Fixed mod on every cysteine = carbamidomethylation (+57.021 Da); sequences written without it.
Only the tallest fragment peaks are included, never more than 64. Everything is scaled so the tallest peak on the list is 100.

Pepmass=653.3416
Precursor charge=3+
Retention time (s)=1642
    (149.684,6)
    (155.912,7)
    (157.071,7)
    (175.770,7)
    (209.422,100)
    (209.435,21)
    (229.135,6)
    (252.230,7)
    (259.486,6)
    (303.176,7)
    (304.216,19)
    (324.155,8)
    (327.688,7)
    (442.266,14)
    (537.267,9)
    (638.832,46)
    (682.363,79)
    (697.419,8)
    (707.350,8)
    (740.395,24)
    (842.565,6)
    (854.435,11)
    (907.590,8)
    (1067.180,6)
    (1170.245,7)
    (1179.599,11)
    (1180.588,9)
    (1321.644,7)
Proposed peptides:
1. SGGRGGPIPPEVNPSNPPTK [fairly high, 90%]
Chemical formula: C84H136N26O28
Theoretical neutral mass: 1957.0017 Da
Error: +0.6 ppm
Intensity explained: 44%
Backbone bonds with an ion: 5 of 19
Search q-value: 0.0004
Source protein: Sll0148 protein (sll0148, P74453)
Position in protein: 198-217
Organism: Synechocystis sp.
Observed mass: 1957.003 Da
Peak annotations: b8 = 682.363, y12²⁺ = 638.832, y7 = 740.395, y4 = 442.266, y11 = 1179.599, y8 = 854.435, int(PPEVN) = 537.267, int(PPE) = 324.155

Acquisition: This sample is of Synechocystis sp. PCC 6803 substr. GT-I origin. The sample: strain: PCC 6803 substrain GT-I; material: cells; medium: BG-11; setting: turbidostat photobioreactor, artificial day-night light regime, 7% CO2. Protein digestion was performed with trypsin. Precursors were fragmented using HCD; instrument: Q Exactive HF.